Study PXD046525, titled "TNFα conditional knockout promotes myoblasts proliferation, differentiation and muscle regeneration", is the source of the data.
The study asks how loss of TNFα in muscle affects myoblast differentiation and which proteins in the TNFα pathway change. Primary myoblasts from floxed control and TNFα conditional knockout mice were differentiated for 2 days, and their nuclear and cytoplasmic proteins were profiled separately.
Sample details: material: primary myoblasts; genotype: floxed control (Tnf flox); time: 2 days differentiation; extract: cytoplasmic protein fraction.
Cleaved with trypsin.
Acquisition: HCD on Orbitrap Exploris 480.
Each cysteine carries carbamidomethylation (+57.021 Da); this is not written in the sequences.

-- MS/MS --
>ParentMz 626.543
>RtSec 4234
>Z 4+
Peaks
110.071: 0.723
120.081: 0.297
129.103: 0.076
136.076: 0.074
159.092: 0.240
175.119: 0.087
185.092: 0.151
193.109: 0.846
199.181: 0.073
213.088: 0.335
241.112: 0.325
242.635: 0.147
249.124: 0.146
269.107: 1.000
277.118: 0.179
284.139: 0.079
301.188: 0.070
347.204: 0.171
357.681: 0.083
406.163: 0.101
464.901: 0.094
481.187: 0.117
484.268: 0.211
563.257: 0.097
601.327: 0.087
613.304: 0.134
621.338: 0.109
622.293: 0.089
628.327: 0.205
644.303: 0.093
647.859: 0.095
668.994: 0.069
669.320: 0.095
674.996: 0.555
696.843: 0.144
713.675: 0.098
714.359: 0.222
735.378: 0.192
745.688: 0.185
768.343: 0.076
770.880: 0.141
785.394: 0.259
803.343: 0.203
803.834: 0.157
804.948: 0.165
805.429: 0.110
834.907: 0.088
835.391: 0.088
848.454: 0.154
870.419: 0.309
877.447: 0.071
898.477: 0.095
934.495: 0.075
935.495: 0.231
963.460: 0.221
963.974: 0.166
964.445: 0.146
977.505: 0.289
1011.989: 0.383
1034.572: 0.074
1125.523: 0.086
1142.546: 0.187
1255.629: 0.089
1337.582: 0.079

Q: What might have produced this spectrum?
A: HMPDPWAEFHLEDIATEHATR
Assignment confidence: 99%

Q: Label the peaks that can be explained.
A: y1 175.119, y3 347.204, y4 484.268, y4²⁺ 242.635, y5 613.304, y6 714.359, y6²⁺ 357.681, y7 785.394, y8 898.477, y10 1142.546, y11 1255.629, y12²⁺ 696.843, y12³⁺ 464.901, y14²⁺ 834.907, y15²⁺ 870.419, y16²⁺ 963.460, y17²⁺ 1011.989, y17³⁺ 674.996, y19³⁺ 745.688, b2 269.107, b4 481.187, b13²⁺ 803.343, y10-NH3 1125.523, y10-NH3²⁺ 563.257, a2 241.112, prec-NH3⁴⁺ 622.293, int. PD-CO 185.092, int. PD 213.088, int. EF-CO 249.124, int. EF 277.118, int. PW 284.139, int. PWAEFH 768.343, imm H 110.071, imm F 120.081, imm W 159.092

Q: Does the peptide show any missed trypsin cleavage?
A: None.